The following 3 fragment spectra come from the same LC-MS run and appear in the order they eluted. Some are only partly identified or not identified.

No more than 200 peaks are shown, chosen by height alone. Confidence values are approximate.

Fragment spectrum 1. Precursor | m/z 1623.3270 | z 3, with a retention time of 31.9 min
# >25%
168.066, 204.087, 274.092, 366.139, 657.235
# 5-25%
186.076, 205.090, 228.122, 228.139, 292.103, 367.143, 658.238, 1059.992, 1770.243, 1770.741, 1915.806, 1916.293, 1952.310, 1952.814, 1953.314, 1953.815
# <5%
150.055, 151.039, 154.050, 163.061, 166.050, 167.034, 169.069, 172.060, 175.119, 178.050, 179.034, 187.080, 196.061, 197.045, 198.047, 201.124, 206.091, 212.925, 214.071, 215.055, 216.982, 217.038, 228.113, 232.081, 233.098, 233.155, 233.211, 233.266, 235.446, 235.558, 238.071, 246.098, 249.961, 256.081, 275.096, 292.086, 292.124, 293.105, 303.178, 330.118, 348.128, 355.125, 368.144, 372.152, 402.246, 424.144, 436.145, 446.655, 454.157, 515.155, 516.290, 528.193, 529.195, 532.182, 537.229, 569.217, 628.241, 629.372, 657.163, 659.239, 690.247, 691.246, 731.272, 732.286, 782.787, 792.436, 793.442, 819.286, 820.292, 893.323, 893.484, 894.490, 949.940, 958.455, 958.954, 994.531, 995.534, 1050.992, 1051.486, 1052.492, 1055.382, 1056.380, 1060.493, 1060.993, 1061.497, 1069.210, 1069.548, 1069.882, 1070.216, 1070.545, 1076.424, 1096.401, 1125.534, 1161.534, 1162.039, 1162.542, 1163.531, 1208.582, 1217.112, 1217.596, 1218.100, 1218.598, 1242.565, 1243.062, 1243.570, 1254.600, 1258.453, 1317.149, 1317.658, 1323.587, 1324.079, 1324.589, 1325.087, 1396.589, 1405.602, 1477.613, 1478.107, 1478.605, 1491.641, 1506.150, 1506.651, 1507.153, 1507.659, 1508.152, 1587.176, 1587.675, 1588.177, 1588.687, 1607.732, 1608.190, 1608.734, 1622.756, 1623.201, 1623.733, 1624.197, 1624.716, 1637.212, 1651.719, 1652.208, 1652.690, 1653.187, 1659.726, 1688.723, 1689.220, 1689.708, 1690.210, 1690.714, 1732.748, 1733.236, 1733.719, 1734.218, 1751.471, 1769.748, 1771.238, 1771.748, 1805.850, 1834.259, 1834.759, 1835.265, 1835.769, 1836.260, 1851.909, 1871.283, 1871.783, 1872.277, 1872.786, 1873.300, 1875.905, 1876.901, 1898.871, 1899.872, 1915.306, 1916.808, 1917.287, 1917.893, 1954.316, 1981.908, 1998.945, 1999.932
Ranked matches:
1. QDQC(cam)IYNTTYLNVQR carrying about 2952 Da of N-glycan of unsettled composition (0.90)
Peak identities: HexNAc-2H2O at 168.066, HexNAc-2H2O iso1 at 169.069, y1 at 175.119, HexNAc-H2O at 186.076, HexNAc-H2O iso1 at 187.080, HexNAc at 204.087, HexNAc iso1 at 205.090, HexNAc iso2 at 206.091, NeuAc-H2O at 274.092, NeuAc-H2O iso1 at 275.096, NeuAc at 292.103, NeuAc iso1 at 293.105, HexHexNAc at 366.139, HexHexNAc iso1 at 367.143, HexHexNAc iso2 at 368.144, y4 at 516.290, Hex2HexNAc at 528.193, Hex2HexNAc iso1 at 529.195, y5 at 629.372, HexHexNAcNeuAc at 657.235, HexHexNAcNeuAc iso1 at 658.238, HexHexNAcNeuAc iso2 at 659.239, y6 at 792.436, y6 iso1 at 793.442, y7 at 893.484, y7 iso1 at 894.490, Y0^2 at 958.455, Y0^2 iso1 at 958.954, Y1^2 at 1059.992, Y1^2 iso1 at 1060.493, Y1^2 iso2 at 1060.993, Y1^2 iso3 at 1061.497, Y3^2 at 1242.565, Y3^2 iso1 at 1243.062, Y3^2 iso2 at 1243.570

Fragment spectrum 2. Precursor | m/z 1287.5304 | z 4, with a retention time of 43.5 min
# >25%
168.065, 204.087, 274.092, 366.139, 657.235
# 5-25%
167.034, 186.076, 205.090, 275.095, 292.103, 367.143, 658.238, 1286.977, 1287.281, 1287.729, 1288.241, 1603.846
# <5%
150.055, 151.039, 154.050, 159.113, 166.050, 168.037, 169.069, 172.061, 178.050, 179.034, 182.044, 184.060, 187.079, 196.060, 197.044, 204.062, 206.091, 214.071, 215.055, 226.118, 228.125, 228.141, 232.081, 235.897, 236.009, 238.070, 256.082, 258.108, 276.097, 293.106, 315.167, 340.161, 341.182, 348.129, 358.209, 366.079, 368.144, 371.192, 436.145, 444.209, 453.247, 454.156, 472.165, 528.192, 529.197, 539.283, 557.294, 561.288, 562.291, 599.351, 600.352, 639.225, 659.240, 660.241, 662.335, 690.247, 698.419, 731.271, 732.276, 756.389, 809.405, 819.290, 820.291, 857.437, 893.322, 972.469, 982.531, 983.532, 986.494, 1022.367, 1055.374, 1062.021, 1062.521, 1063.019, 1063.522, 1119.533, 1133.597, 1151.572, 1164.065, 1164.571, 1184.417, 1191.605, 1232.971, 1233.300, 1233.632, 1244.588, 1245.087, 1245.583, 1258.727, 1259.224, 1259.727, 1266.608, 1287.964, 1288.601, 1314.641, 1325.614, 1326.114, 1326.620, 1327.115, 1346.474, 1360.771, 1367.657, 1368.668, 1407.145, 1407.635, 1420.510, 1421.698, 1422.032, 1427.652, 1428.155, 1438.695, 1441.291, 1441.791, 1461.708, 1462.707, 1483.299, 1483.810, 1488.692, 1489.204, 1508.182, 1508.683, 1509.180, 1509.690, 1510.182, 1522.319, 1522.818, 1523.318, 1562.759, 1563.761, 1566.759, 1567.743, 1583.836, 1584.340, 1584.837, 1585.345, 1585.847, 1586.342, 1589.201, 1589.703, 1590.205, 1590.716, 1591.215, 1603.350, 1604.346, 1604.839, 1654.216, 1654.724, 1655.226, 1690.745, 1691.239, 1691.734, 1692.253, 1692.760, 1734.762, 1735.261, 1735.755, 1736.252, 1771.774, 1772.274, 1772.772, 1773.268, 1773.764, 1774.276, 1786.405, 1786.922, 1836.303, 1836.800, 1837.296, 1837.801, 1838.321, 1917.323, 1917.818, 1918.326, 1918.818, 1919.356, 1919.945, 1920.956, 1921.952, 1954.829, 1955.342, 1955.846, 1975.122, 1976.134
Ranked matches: none found

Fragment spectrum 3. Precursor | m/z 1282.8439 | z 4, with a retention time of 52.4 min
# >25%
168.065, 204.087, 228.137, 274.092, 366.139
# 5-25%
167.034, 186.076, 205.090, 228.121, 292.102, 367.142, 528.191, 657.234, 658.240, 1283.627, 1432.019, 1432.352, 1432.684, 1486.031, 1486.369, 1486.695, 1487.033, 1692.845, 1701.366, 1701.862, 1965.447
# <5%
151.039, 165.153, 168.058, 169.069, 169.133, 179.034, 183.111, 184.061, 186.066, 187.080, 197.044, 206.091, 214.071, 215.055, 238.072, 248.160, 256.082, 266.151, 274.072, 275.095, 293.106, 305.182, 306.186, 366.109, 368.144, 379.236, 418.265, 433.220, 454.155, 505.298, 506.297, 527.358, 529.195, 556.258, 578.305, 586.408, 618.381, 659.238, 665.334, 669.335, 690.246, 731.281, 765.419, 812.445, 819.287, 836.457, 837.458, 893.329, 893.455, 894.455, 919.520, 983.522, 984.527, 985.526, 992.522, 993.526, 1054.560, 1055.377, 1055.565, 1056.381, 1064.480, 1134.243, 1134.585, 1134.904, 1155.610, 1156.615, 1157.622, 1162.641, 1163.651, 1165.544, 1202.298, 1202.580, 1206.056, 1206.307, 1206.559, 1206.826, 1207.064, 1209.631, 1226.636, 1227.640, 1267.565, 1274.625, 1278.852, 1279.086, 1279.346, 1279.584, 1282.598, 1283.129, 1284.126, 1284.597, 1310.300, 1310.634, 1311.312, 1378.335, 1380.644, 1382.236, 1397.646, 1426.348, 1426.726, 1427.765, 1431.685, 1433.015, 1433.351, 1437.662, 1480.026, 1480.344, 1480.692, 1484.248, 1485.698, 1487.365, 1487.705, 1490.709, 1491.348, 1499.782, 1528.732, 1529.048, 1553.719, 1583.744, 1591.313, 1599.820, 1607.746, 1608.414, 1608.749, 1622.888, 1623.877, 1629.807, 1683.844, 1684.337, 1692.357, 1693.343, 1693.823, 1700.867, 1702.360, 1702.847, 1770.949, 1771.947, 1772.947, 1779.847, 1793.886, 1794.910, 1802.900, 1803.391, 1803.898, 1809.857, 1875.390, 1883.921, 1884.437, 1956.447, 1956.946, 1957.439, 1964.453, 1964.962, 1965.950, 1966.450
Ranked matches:
1. QLAHQSNSTNIFFSPVSIATAFAM(ox)LSLGTK, glycosylated (about 1931 Da of glycan, composition uncertain) (0.90)
Peak identities: HexNAc-2H2O at 168.065, HexNAc-2H2O iso1 at 169.069, HexNAc-H2O at 186.076, HexNAc-H2O iso1 at 187.080, HexNAc at 204.087, HexNAc iso1 at 205.090, HexNAc iso2 at 206.091, y2 at 248.160, y3 at 305.182, y3 iso1 at 306.186, HexHexNAc at 366.139, HexHexNAc iso1 at 367.142, HexHexNAc iso2 at 368.144, y4 at 418.265, b4-17 at 433.220, y5 at 505.298, y5 iso1 at 506.297, Hex2HexNAc at 528.191, Hex2HexNAc iso1 at 529.195, b5 at 578.305, y6 at 618.381, y7 at 765.419, y8 at 836.457, y8 iso1 at 837.458, y9-64 at 919.520, y9 at 983.522, y9 iso1 at 984.527, y9 iso2 at 985.526, y10 at 1054.560, y10 iso1 at 1055.565, y11 at 1155.610, y11 iso1 at 1156.615, y11 iso2 at 1157.622, y12-64 at 1162.641, y12-64 iso1 at 1163.651, y12 at 1226.636, y12 iso1 at 1227.640, y16 at 1622.888, y16 iso1 at 1623.877, Y1^2 at 1700.867, Y1^2 iso1 at 1701.366, Y1^2 iso2 at 1701.862, Y1^2 iso3 at 1702.360, Y4^2 at 1964.453, Y4^2 iso1 at 1964.962, Y4^2 iso2 at 1965.447, Y4^2 iso3 at 1965.950

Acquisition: Proteins digested either in solution (ISD) or by protein aggregation capture (PAC); optional plasma pretreatments coded SMSC and RPR; LC-MS/MS proteomics. Experimental condition: material: serum. Digest: trypsin. Frag. method: HCD.